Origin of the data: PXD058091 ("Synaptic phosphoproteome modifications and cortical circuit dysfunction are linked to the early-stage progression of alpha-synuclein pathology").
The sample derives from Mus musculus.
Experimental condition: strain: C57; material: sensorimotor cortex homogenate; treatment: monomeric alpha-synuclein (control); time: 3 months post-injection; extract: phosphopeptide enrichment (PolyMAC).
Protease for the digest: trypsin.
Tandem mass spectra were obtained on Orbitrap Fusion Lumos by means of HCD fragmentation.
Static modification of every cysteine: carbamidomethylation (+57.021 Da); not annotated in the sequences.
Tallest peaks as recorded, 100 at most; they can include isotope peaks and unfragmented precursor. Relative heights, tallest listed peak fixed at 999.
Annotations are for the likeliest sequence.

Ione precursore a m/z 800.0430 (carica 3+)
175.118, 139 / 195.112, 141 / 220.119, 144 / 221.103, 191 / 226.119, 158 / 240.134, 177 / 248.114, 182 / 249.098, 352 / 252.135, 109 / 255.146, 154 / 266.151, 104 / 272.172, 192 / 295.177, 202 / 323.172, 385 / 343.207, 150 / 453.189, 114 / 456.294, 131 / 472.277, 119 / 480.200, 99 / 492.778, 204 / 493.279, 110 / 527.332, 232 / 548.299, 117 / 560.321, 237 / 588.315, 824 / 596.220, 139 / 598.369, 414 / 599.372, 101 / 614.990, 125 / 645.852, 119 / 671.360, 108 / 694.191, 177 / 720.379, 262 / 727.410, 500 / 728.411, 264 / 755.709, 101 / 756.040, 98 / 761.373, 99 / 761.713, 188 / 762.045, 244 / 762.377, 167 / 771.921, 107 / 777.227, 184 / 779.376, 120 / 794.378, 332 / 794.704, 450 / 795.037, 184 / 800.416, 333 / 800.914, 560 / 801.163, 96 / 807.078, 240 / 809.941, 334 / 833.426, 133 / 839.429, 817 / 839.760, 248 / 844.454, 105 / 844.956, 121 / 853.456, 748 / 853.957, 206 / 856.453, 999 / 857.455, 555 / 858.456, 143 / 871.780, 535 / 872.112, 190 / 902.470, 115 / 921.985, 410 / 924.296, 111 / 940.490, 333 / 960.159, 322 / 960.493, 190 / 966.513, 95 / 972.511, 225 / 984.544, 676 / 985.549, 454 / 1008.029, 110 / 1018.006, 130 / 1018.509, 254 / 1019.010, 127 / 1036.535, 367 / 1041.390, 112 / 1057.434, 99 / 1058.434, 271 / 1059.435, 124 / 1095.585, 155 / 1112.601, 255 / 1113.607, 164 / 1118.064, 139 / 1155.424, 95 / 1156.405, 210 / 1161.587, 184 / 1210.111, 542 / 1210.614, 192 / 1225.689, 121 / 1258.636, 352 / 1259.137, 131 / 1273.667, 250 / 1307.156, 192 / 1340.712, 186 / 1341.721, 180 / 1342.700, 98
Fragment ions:
175.118	y1 +R
272.172	y2 +P
343.207	y3 +A
456.294	y4 +L
527.332	y5 +A
598.369	y6 +A
727.410	y7 +E
856.453	y8 +E
984.544	y9 +K
492.778	y9++
1112.601	y10 +Q
1225.689	y11 +L
1340.712	y12 +D
844.454	y15++ +TFV
255.146	y2-NH3
839.429	y8-NH3
1095.585	y10-NH3
548.299	y10-NH3++
1018.006	y18-H3PO4++
248.114	b2-H2O
249.098	b2-NH3
694.191	b5-NH3
1155.424	b9-H2O
1156.405	b9-NH3
794.378	parent-NH3+++
493.279	y9++ 13C
599.372	y6 13C
728.411	y7 13C
844.956	y15++ 13C
857.455	y8 13C
858.456	y8 13C2
985.549	y9 13C
1018.509	y18-H3PO4++ 13C
1019.010	y18-H3PO4++ 13C2
1113.607	y10 13C
1341.721	y12 13C
Sequences that fit: {"QHS[Phospho]YDTFVDLQKEEAALAPR": 0.60, "QHSY[Phospho]DTFVDLQKEEAALAPR": 0.35}
Positional isomers that this scan does not fully resolve.